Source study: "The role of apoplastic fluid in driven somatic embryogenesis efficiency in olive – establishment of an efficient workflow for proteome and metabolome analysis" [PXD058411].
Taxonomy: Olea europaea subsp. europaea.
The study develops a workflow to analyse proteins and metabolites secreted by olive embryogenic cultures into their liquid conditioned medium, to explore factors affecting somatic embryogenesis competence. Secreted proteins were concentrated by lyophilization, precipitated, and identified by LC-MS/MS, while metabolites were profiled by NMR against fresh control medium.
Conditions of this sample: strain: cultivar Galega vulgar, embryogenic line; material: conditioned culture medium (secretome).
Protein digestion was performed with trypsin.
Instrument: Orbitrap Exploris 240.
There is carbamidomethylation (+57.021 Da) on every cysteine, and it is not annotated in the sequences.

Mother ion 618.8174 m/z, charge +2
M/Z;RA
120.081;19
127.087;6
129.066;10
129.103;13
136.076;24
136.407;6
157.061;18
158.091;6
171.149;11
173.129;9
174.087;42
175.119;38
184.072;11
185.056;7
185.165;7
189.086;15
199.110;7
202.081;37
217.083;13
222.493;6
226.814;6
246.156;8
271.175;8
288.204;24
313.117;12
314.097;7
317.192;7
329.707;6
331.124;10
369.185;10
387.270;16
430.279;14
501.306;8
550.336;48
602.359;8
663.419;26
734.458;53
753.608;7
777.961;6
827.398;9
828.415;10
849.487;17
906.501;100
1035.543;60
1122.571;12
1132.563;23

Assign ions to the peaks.
136.076 (imm(Y)) | 158.091 (y1-NH3) | 174.087 (a2) | 175.119 (y1) | 184.072 (b2-H2O) | 185.056 (b2-NH3) | 189.086 (internal-SE-CO) | 202.081 (b2) | 217.083 (internal-SE) | 271.175 (y2-NH3) | 288.204 (y2) | 313.117 (b3-H2O) | 314.097 (b3-NH3) | 331.124 (b3) | 387.270 (y3) | 550.336 (y4) | 663.419 (y5) | 734.458 (y6) | 849.487 (y7) | 906.501 (y8) | 1035.543 (y9) | 1122.571 (y10)

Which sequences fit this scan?
NSEGDALYVLR
Match confidence: 99%
Could also be: none found

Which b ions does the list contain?
b2 and b3.

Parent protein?
Leucine-rich repeat 1-like (OLEA9_A053241, A0A8S0TVX9), residues 27 to 37.

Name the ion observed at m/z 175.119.
m/z 175.119 = y1; the last residue (R), charge 1+.

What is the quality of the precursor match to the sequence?
A theoretical m/z of 618.8146 puts the error at +4.6 ppm.